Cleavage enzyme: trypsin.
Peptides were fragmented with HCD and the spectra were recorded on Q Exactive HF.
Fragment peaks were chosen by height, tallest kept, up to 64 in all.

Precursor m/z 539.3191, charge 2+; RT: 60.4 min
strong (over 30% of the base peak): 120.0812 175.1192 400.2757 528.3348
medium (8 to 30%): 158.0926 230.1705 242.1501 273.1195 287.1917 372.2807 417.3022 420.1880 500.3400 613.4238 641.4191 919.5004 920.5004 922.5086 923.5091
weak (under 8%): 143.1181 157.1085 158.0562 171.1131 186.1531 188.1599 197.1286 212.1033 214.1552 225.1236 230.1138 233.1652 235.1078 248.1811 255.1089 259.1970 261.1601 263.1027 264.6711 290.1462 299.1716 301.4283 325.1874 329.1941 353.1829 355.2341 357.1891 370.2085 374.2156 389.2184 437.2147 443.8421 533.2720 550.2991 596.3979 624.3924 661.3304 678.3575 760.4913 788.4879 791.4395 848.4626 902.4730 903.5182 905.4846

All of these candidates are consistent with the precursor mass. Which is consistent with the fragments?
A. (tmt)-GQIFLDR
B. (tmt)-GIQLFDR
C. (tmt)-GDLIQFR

(tmt)-GIQLFDR, option B. Ion types: b and y; matched: 8 for A, 12 for B and 4 for C.

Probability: 0.99
Assigned peaks:
175.1192: y(1) +R
290.1462: y(2) +D
437.2147: y(3) +F
550.2991: y(4) +L
678.3575: y(5) +Q
791.4395: y(6) +I
287.1917: b(1) +(tmt)-G
400.2757: b(2) +I
528.3348: b(3) +Q
641.4191: b(4) +L
788.4879: b(5) +F
903.5182: b(6) +D
157.1085: y(1)-H2O
158.0926: y(1)-NH3
273.1195: y(2)-NH3
420.1880: y(3)-NH3
533.2720: y(4)-NH3
661.3304: y(5)-NH3
624.3924: b(4)-NH3
259.1970: a(1)
372.2807: a(2)
500.3400: a(3)
613.4238: a(4)
760.4913: a(5)
214.1552: internal-IQ-CO
233.1652: internal-LF-CO
235.1078: internal-FD-CO
242.1501: internal-IQ
261.1601: internal-LF
263.1027: internal-FD
355.2341: internal-IQL
389.2184: internal-QLF
120.0812: F immonium
230.1705: whole tag